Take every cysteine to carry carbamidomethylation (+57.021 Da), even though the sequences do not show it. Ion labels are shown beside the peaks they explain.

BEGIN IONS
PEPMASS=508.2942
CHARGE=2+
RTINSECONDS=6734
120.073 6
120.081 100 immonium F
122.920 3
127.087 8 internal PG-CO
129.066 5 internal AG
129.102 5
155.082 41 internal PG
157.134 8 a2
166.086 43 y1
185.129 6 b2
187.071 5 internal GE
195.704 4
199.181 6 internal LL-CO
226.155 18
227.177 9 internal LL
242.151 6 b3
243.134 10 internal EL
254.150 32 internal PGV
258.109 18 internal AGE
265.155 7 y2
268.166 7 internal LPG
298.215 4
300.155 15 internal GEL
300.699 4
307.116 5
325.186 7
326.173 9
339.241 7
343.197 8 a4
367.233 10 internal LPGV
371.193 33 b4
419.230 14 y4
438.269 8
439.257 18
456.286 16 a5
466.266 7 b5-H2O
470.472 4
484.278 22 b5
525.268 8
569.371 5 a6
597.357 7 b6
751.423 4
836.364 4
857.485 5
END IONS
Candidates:
1) IAGELLPGVF [95%]
Monoisotopic mass: 1014.5750 Da; Error: -1.1 ppm; Explained intensity: 79%; Bonds covered: 7 of 9; Precursor neutral mass: 1014.574 Da

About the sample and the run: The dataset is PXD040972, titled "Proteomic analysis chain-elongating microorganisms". Digest: trypsin. Fragment spectra were generated by HCD and measured on Q Exactive.